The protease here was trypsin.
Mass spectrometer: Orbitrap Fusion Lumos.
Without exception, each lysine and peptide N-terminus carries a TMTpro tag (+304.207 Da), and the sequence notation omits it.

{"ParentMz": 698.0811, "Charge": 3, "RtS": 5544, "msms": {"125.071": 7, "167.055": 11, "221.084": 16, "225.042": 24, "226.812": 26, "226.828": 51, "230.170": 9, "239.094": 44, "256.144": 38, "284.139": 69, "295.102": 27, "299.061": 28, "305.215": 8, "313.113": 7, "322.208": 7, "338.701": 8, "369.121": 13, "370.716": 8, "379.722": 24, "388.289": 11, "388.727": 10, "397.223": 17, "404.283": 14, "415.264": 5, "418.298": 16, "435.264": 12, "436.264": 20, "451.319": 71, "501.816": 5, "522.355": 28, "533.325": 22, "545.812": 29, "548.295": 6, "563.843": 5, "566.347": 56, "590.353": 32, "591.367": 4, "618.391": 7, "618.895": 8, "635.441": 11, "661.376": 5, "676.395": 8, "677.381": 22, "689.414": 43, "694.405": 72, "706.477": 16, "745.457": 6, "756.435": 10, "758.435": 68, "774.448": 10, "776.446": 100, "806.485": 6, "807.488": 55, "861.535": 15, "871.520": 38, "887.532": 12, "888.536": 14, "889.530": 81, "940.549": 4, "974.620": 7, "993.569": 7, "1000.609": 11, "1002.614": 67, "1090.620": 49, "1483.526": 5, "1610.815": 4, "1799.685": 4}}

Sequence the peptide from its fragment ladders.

At charge 3+, a precursor m/z of 698.0811 gives a neutral mass of 2091.221 Da.

With water plus a proton (19.018) as the starting point, the y ladder from the C-terminus reads:
y1 451.319: +432.301 = K(+304.21)
y2 566.347: +115.028 = D
y3 694.405: +128.058 = Q
y4 807.488: +113.083 = L/I
y5 993.569: +186.081 = W
y6 1090.620: +97.051 = P
Gap between the last y ion and the whole peptide (MH+): 1001.61 = a stretch of undetermined residues

b series, reading in from the N-terminus, initial value a proton (1.007):
b1 418.298: +417.291 = L/I with the terminal +304.21
b2 533.325: +115.027 = D
b? 689.414: +156.089 = a gap (could be R, or G + V, in either order)
b? 776.446: +87.032 = S
b? 889.530: +113.084 = L/I
b? 1002.614: +113.084 = L/I

Together the steps give LD<gap 156.089>SLLPWLQDK, with each open stretch written as its mass. Leu and Ile weigh the same, so both are written L.

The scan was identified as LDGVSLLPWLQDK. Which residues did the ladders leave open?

- GV: calculated 156.090, observed 156.089
Peptide mass: 2091.223 Da (calculated).

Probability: 99%
Peak identities: 256.144 [internal PW-CO] | 284.139 [internal PW] | 305.215 [whole tag] | 338.701 [y3-H2O++] | 397.223 [internal LPW] | 418.298 [b1+] | 451.319 [y1+] | 533.325 [b2+] | 545.812 [y6++] | 566.347 [y2+] | 676.395 [y3-H2O+] | 677.381 [y3-NH3+] | 689.414 [b4+] | 694.405 [y3+] | 758.435 [b5-H2O+] | 776.446 [b5+] | 807.488 [y4+] | 861.535 [a6+] | 871.520 [b6-H2O+] | 889.530 [b6+] | 974.620 [a7+] | 993.569 [y5+] | 1002.614 [b7+] | 1090.620 [y6+]